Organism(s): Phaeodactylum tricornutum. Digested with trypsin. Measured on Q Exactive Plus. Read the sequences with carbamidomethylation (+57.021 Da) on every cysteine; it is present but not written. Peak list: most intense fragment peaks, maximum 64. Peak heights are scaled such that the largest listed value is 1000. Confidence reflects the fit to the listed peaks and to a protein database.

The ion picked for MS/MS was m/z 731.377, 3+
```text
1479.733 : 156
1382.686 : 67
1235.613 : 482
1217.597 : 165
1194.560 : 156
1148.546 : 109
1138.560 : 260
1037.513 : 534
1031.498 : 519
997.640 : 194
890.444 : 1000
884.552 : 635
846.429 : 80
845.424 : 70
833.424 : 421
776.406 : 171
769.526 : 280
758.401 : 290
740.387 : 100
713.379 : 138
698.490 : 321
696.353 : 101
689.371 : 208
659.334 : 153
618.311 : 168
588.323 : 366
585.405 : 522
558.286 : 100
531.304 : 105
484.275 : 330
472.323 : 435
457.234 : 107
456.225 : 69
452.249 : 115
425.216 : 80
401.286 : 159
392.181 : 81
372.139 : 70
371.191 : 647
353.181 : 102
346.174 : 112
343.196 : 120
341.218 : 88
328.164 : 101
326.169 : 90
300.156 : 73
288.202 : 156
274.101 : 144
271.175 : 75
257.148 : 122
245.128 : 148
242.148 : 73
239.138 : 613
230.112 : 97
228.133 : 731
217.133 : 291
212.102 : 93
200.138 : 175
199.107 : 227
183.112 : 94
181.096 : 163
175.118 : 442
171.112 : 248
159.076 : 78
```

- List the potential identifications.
  - (ac)-TLNLQTPFPTFGGSTGGWLR, 0.99

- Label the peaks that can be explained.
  {"175.118": "y(1)", "288.202": "y(2)", "531.304": "y(4)", "588.323": "y(5)", "689.371": "y(6)", "776.406": "y(7)", "833.424": "y(8)", "890.444": "y(9)", "1037.513": "y(10)", "1138.560": "y(11)", "1235.613": "y(12)", "618.311": "y(12)²⁺", "1382.686": "y(13)", "1479.733": "y(14)", "257.148": "b(2)", "371.191": "b(3)", "484.275": "b(4)", "713.379": "b(6)", "271.175": "y(2)-NH3", "1217.597": "y(12)-H2O", "239.138": "b(2)-H2O", "353.181": "b(3)-H2O", "696.353": "b(6)-NH3", "343.196": "a(3)", "159.076": "internal-TG", "171.112": "internal-TP-CO", "181.096": "internal-TP-H2O", "199.107": "internal-TP", "200.138": "internal-LN-CO", "212.102": "internal-QT-H2O", "217.133": "internal-PF-CO", "228.133": "internal-LN", "230.112": "internal-QT", "242.148": "internal-LQ", "245.128": "internal-PF", "328.164": "internal-TPF-H2O", "341.218": "internal-LNL", "346.174": "internal-TPF"}
Probably mixed in: KGETAATVSADYLDAILALLR (3+), giving y(3) 401.286, y(4) 472.323, b(6) 558.286, y(5) 585.405, b(7) 659.334, y(6) 698.490, b(8) 758.401, y(7) 769.526, y(8) 884.552, y(9) 997.640, b(11) 1031.498, b(12) 1194.560